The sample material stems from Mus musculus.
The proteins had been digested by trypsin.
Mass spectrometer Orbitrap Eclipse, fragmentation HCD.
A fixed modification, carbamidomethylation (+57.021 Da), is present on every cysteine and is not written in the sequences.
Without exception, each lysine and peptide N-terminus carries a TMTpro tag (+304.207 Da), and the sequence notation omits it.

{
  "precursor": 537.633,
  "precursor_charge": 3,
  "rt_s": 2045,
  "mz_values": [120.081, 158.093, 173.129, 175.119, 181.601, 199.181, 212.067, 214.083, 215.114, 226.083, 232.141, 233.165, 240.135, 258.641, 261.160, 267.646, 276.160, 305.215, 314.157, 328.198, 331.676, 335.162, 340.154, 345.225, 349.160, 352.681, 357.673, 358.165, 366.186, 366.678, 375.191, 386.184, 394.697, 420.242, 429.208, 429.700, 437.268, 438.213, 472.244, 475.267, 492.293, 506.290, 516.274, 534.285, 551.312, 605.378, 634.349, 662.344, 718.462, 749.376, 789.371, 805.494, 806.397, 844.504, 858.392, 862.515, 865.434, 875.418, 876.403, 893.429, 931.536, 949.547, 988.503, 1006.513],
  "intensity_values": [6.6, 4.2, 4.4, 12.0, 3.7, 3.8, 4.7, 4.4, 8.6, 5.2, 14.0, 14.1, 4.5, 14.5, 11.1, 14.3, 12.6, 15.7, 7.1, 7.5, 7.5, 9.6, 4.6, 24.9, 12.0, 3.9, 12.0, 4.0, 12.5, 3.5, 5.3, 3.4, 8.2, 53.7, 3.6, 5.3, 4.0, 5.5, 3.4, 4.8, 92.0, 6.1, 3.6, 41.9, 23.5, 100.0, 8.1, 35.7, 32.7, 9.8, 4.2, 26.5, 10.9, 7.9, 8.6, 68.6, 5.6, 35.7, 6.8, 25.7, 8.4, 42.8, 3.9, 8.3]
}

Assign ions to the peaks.
175.119 -> y1 +R | 232.141 -> y2 +G | 345.225 -> y3 +I | 492.293 -> y4 +F | 605.378 -> y5 +L | 718.462 -> y6 +L | 805.494 -> y7 +S | 862.515 -> y8 +G | 949.547 -> y9 +S | 420.242 -> b1 +D | 534.285 -> b2 +N | 662.344 -> b3 +Q | 749.376 -> b4 +S | 806.397 -> b5 +G | 893.429 -> b6 +S | 1006.513 -> b7 +L | 158.093 -> y1-NH3 | 215.114 -> y2-NH3 | 328.198 -> y3-NH3 | 475.267 -> y4-NH3 | 844.504 -> y8-H2O | 931.536 -> y9-H2O | 516.274 -> b2-H2O | 789.371 -> b5-NH3 | 875.418 -> b6-H2O | 876.403 -> b6-NH3 | 988.503 -> b7-H2O | 506.290 -> a2 | 634.349 -> a3 | 865.434 -> a6 | 233.165 -> internal-LF-CO | 261.160 -> internal-LF | 120.081 -> imm F | 305.215 -> cleaved tag

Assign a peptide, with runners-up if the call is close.
DNQSGSLLFIGR
Match confidence: secure